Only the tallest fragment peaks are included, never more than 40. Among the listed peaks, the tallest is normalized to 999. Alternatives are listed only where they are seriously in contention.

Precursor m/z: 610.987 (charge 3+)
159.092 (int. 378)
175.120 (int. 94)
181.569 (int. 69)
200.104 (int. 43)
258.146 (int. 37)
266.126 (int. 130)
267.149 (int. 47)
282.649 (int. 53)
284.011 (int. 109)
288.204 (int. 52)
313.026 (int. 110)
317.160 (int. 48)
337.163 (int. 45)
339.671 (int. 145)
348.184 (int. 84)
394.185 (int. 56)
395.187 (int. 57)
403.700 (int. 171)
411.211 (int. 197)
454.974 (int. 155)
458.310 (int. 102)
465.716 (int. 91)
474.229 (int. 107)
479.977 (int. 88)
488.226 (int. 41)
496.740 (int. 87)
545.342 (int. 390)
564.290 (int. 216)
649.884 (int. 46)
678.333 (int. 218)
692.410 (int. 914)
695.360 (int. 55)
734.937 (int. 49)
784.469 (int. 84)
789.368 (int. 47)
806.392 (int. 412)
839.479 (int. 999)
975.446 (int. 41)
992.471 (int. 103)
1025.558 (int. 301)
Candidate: HQAGK[+42.0106]NQWFFSK[+42.0106]LR
Match probability: 0.90
Modified residues: acetylation on K5 and acetylation on K12 | Calculated mass: 1829.9325 Da | Share of listed intensity explained: 79% | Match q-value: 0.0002 | Precursor neutral mass: 1829.939 Da
Peak annotations: 839.479: y6, 692.410: y5, 806.392: b7, 545.342: y4, 159.092: immonium W, 1025.558: y7, 678.333: b6, 564.290: b5, 403.700: b7 2+, 339.671: b6 2+, 266.126: b2, 992.471: b8, 458.310: y3, 175.120: y1, 496.740: b8 2+, 395.187: b7-NH3 2+, 394.185: b4, 282.649: b5 2+, 288.204: y2, 789.368: b7-NH3, 337.163: b3, 200.104: int(QA), 488.226: b8-NH3 2+, 975.446: b8-NH3, 258.146: int(SK[+42.0106])

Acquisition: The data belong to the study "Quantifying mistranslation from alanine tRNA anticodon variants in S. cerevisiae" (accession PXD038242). Sample: Saccharomyces cerevisiae. Recorded for this sample: material: cells; medium: medium lacking leucine and uracil. Enzyme used for proteolysis: trypsin. The peptide ions were fragmented by HCD; the mass spectrometer was Orbitrap Eclipse.